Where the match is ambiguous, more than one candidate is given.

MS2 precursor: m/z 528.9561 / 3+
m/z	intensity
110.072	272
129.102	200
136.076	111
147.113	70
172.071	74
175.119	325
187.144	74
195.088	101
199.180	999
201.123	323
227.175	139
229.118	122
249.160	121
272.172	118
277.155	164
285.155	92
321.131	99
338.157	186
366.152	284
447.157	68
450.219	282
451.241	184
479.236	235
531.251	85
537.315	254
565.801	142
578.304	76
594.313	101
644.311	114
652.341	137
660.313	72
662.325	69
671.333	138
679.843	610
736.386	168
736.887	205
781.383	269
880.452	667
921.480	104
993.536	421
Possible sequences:
1) LIGNGHIVEDYAKR | 0.99
Modified residues: none | Elemental formula: C70H113N21O21 | Theoretical neutral mass: 1583.8420 Da | Precursor mass error: +2.8 ppm | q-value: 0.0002 | From protein: Gamma-glutamyl phosphate reductase (proA, A3DC22) | Residues whose order the peaks leave open: G3-N4, Y11-K13
What each peak is: 175.12 is y1 +R; 537.32 is y4 +YAK; 652.34 is y5 +D; 781.38 is y6 +E; 880.45 is y7 +V; 993.54 is y8 +I; 565.80 is y9^2+ +H; 594.31 is y10^2+ +G; 679.84 is y12^2+ +GN; 736.39 is y13^2+ +I; 227.18 is b2 +LI; 671.33 is y12-NH3^2+; 199.18 is a2; 172.07 is internal GN; 195.09 is internal GH; 201.12 is internal VE-CO; 229.12 is internal VE; 285.16 is internal IGN; 366.15 is internal GNGH; 110.07 is H immonium; 136.08 is Y immonium; 736.89 is y13^2+ isotope

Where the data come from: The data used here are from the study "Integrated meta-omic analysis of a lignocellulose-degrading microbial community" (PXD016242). The sample: organism: SEM1b microbial consortium (Ruminiclostridium thermocellum, Coprothermobacter proteolyticus, Methanothermobacter thermautotrophicus and others); material: cells from culture; medium: spruce cellulose medium; time: 23 h. For digestion, trypsin was used. Instrument used: Q Exactive. Fragmentation used: HCD.